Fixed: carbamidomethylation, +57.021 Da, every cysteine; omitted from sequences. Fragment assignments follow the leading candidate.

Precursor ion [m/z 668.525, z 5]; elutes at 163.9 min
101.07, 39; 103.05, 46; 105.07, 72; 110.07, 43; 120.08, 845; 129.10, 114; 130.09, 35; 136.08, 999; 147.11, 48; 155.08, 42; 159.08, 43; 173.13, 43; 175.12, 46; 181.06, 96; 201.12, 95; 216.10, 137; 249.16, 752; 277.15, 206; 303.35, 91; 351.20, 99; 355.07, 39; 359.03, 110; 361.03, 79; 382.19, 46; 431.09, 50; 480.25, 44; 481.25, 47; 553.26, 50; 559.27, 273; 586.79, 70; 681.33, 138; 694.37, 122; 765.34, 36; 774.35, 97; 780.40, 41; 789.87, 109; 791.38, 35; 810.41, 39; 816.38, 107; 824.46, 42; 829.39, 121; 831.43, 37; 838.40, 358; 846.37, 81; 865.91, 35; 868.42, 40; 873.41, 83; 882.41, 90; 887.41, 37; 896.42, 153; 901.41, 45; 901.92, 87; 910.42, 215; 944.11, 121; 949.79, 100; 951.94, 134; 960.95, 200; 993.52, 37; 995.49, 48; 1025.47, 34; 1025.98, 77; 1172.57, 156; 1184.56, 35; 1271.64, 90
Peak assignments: [(147.11, "y1 +K"), (351.20, "y3 +GF"), (480.25, "y4 +E"), (694.37, "y6 +TL"), (993.52, "y9 +LAD"), (789.87, "y14²⁺"), (838.40, "y15²⁺ +P"), (910.42, "y17²⁺ +GS"), (960.95, "y18²⁺ +T"), (868.42, "y24³⁺"), (949.79, "y26³⁺ +PF"), (277.15, "b2 +YL"), (1172.57, "b10"), (586.79, "b10²⁺"), (1271.64, "b11 +V"), (129.10, "y1-H2O"), (130.09, "y1-NH3"), (829.39, "y15-H2O²⁺"), (901.41, "y17-H2O²⁺"), (951.94, "y18-H2O²⁺"), (1025.47, "y19-H2O²⁺"), (249.16, "a2"), (155.08, "internal PG"), (159.08, "internal TG"), (173.13, "internal LS-CO"), (201.12, "internal LS"), (216.10, "internal SQ"), (382.19, "internal PFH"), (481.25, "internal PFHV"), (681.33, "internal PFHVAE"), (101.07, "immonium Q"), (110.07, "immonium H"), (120.08, "immonium F"), (136.08, "immonium Y"), (901.92, "y17-H2O²⁺ isotope"), (1025.98, "y19-H2O²⁺ isotope")]
Ranking: {"YLSQPFHVAEVFTGSPGVYVELADTLEGFK + a calcium ion in place of two protons (+37.947 Da) (site open)": 0.90}

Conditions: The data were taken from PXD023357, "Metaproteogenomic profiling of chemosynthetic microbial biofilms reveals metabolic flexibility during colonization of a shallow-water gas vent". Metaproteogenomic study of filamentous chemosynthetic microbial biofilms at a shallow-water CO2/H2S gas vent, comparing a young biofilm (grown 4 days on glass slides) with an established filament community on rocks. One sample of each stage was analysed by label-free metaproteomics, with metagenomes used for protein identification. Sample conditions: organism: microbial mat metagenome (Epsilon- and Gammaproteobacteria); material: filamentous microbial biofilm; setting: shallow-water marine gas vent, about 3 m depth; extract: total protein, Laemmli buffer and urea, in-gel trypsin digest; method: label-free nanoLC-MS/MS, C18, Q Exactive HF, data-dependent acquisition. Protease: trypsin.